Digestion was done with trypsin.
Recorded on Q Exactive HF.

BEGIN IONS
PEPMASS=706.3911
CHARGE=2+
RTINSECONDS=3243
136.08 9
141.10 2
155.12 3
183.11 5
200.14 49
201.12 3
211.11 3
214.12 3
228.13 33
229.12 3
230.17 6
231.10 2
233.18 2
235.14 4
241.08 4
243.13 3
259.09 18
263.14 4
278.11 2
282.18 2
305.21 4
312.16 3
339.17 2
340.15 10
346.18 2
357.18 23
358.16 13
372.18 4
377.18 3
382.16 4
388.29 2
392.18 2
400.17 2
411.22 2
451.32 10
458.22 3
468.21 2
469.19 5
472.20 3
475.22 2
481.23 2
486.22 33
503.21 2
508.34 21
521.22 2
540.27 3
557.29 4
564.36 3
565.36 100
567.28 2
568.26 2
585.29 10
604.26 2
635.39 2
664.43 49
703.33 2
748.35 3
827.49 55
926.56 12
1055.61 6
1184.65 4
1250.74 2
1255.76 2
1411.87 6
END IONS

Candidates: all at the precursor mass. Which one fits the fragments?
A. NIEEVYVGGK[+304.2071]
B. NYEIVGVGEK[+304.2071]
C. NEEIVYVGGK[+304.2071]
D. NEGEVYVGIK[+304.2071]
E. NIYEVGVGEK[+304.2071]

A, which is NIEEVYVGGK[+304.2071]. Matching b and y ions: 13 for A, 2 for B, 9 for C, 1 for D and 3 for E.

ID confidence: secure, 99%
Fragment annotation:
565.36,y3
827.49,y5
664.43,y4
200.14,a2
228.13,b2
486.22,b4
357.18,b3
508.34,y2
259.09,internal EE
358.16,internal EEV
926.56,y6
585.29,b5
451.32,y1
340.15,b3-NH3
136.08,imm Y
1055.61,y7
469.19,b4-NH3
241.08,internal EE-H2O
372.18,internal IEE
305.21,intact tag
235.14,internal VY-CO
263.14,internal VY
1184.65,y8
557.29,a5
243.13,internal IE
211.11,b2-NH3
201.12,internal EV-CO
377.18,internal YVGG
748.35,b6
229.12,internal EV
214.12,internal VGG
458.22,a4
568.26,b5-NH3
521.22,internal EEVY
567.28,b5-H2O
231.10,internal EE-CO
339.17,b3-H2O
392.18,internal EVY
468.21,b4-H2O